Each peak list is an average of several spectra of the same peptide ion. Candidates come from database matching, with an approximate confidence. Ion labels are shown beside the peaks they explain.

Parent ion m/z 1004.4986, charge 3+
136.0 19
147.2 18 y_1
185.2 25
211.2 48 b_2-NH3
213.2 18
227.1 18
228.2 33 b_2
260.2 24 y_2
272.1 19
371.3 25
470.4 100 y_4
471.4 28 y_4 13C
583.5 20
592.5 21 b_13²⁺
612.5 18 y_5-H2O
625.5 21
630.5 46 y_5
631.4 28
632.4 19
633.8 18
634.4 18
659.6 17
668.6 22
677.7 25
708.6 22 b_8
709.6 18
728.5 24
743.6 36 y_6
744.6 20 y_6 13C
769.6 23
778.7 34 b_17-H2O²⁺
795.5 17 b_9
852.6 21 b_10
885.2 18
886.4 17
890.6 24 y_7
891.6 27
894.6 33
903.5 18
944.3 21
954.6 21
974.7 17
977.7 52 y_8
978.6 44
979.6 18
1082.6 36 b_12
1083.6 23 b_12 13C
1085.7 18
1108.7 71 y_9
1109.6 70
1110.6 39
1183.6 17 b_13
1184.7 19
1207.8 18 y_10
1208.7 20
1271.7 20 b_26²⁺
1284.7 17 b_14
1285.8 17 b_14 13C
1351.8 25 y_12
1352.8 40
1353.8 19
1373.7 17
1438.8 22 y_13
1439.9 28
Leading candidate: ARPPSAGASGTETTSTTSGSVMSFLC[Carbamidomethyl]PLLK (99%)
PTMs: carbamidomethylation on C26; Bond coverage: 18 of 29; Residues the ladder does not order: A1-R2, P3-A8, T11-E12, S15-T17, G19-S20, P27-L28

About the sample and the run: Organism of origin: Zea mays. The technique used to fragment the peptides was HCD. Fragment masses are of low resolution, good to about 0.5 m/z.